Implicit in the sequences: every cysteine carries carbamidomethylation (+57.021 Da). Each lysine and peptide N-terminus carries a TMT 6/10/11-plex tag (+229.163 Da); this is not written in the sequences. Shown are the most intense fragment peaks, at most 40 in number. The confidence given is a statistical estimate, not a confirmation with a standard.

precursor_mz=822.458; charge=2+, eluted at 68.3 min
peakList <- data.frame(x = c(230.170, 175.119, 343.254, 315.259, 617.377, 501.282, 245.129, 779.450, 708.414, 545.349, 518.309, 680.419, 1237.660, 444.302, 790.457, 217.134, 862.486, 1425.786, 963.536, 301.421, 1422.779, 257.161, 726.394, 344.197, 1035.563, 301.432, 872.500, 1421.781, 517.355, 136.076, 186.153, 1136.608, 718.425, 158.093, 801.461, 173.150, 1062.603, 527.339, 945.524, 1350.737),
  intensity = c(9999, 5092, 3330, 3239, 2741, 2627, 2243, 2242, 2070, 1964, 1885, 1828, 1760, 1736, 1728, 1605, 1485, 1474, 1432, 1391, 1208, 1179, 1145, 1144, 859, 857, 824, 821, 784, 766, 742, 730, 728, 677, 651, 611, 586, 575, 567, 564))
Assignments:
- 175.119: y1 +R
- 518.309: y4 +PFV
- 617.377: y5 +V
- 718.425: y6 +T
- 343.254: b1 +L
- 444.302: b2 +T
- 545.349: b3 +T
- 708.414: b4 +Y
- 779.450: b5 +A
- 158.093: y1-17
- 257.161: y2-17
- 501.282: y4-17
- 801.461: y7-64
- 872.500: y8-64
- 1035.563: y9-64
- 1136.608: y10-64
- 1237.660: y11-64
- 527.339: b3-18
- 862.486: b6-64
- 963.536: b7-64
- 1062.603: b8-64
- 315.259: a1
- 517.355: a3
- 680.419: a4
- 790.457: precursor-64(2+)
- 217.134: int. PF-28
- 245.129: int. PF
- 344.197: int. VPF
- 136.076: immonium Y
- 230.170: tag ion
Match: LTTYAM(ox)TVPFVR [0.99]
Formula: C73[13C]4H123N16[15N]O20S
Matched intensity: 86%
Backbone bonds with an ion: 9 of 11
Species: Mus musculus
Precursor neutral mass: 1642.901 Da
Order taken from the database: P9-V11

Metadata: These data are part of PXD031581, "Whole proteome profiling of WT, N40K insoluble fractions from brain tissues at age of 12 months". The sample analysed here came from Mus musculus. Conditions of this sample: run type: fraction series; material: hippocampus; time: 12 months of age; extract: RIPA-insoluble fraction (8 M urea, 2% SDS); tmt mix: wild type and N40K transgenic; fraction: 36. The digesting enzyme was trypsin. Instrument used: Q Exactive HF. Fragmentation used: HCD.